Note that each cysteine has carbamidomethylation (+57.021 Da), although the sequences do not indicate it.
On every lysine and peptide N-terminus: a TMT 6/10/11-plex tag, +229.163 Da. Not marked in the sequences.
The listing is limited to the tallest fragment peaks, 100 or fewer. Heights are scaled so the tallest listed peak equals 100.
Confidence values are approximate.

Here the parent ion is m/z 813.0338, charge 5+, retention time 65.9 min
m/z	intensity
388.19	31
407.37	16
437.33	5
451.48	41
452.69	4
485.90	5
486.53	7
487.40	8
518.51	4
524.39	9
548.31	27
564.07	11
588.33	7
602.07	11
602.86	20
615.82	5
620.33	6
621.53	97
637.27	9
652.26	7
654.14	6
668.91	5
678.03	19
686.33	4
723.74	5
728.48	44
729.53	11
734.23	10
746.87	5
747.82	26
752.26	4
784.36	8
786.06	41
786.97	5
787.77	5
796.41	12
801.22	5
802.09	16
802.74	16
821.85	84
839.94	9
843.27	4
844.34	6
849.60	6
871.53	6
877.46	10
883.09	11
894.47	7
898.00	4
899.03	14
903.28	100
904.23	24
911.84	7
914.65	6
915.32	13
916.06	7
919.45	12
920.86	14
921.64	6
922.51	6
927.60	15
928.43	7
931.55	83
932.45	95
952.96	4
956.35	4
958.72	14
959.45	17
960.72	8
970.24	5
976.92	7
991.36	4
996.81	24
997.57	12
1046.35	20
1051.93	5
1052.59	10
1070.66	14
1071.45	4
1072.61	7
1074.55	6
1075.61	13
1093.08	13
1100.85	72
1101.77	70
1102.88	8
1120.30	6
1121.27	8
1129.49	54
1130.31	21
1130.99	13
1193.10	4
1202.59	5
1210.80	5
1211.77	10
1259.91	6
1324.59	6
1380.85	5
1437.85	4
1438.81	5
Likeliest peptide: LNSKPQDLTDAYGPPSNFLEIDIFNPQTVGVGR - 0.99
Modified residues: only the fixed ones; Molecular formula: C177[13C]8H288N44[15N]2O56; Share of listed intensity explained: 47%; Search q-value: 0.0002; Protein: Sorting nexin-12 (SNX12, Q9UMY4); Location: 12-44; Protein's organism: Homo sapiens
Fragment matches: 903.28 y16^2+ or b12^2+; 621.53 b7^2+; 821.85 b11^2+; 931.55 b13^2+; 1100.85 y20^2+; 1129.49 b17^2+ or y21^2+; 728.48 b9^2+; 451.48 b4^2+; 786.06 b10^2+; 388.19 y4; 678.03 b8^2+; 407.37 y8^2+; 927.60 y9; 796.41 y8-17; 564.07 b6^2+; 487.40 y5; 588.33 y6; 928.43 y9 iso1; 1074.55 y10; 1210.80 y22^2+; 1438.81 b9-17

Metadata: Sample origin: Homo sapiens. Sample details: material: cell line lysate. Protease for the digest: trypsin. Acquired on Orbitrap Fusion with CID. Fragment tolerance: 0.5 m/z.